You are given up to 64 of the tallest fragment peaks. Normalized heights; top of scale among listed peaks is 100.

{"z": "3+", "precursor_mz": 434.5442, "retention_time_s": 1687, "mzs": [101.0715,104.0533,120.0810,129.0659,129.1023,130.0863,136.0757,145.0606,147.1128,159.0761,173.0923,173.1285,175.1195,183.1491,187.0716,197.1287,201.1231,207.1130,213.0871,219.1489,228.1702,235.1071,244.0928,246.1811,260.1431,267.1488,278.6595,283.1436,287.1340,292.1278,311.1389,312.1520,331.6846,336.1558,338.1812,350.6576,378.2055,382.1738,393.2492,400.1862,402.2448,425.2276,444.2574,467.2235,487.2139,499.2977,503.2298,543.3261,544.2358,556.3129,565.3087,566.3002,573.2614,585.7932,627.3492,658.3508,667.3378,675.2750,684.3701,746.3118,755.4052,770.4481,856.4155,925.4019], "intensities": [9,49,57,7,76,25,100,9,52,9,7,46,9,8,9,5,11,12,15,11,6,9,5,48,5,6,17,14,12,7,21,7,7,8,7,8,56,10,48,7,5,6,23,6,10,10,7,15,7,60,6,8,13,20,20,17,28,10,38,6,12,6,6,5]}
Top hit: MKGEGN[Deamidated]GAYFVK (confidence 0.98)
Modifications: deamidation on N6
Share of listed intensity explained: 68%
Bond coverage: 10 of 11
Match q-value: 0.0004
From protein: Glutamate dehydrogenase (Pden_3872, A1B8U4)
Order not shown by the fragments: G3-E4
Annotated peaks: 147.1128 y1+, 246.1811 y2+, 393.2492 y3+, 197.1287 y3++, 556.3129 y4+, 278.6595 y4++, 627.3492 y5+, 684.3701 y6+, 856.4155 y8+, 585.7932 y11++, 260.1431 b2+, 503.2298 b5+, 675.2750 b7+, 746.3118 b8+, 129.1023 y1-H2O+, 130.0863 y1-NH3+, 228.1702 y2-H2O+, 667.3378 y6-NH3+, 101.0715 int GA-CO, 129.0659 int GA, 159.0761 int GE-CO, 187.0716 int GE, 207.1130 int AY-CO, 235.1071 int AY, 244.0928 int GEG, 283.1436 int YF-CO, 292.1278 int GAY, 311.1389 int YF, 382.1738 int AYF, 104.0533 immonium M, 120.0810 immonium F, 136.0757 immonium Y

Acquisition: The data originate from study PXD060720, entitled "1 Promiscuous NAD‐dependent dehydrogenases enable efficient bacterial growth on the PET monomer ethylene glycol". Sample origin: Paracoccus denitrificans SD1. Conditions of this sample: material: cells. Digestion of the proteins employed trypsin. Acquired on Orbitrap Exploris 480 with HCD.